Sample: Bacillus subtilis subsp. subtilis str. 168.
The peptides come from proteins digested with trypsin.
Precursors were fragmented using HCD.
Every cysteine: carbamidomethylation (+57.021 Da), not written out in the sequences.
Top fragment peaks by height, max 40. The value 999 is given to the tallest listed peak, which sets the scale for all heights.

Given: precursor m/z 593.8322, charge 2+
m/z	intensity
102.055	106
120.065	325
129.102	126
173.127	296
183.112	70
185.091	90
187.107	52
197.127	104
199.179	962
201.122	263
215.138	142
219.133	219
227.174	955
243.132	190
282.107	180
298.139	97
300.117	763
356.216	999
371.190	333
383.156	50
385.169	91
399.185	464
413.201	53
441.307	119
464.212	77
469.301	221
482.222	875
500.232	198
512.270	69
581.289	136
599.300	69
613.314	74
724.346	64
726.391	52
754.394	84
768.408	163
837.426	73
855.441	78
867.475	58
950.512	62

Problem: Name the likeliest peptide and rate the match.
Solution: LLEIPSDVTVT (confidence 99%)

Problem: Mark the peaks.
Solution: y1 (120.065) | y2 (219.133) | b2 (227.174) | b3 (356.216) | b4 (469.301) | b7 (768.408) | b8 (867.475) | y1-H2O (102.055) | y2-H2O (201.122) | b9-H2O (950.512) | a2 (199.179) | a4 (441.307) | int(PS) (185.091) | int(LE-CO) (215.138) | int(LE) (243.132) | int(PSD-H2O) (282.107) | int(PSD) (300.117) | int(PSDV) (399.185) | int(IPSD) (413.201) | int(PSDVT) (500.232) | int(PSDVTV) (599.300)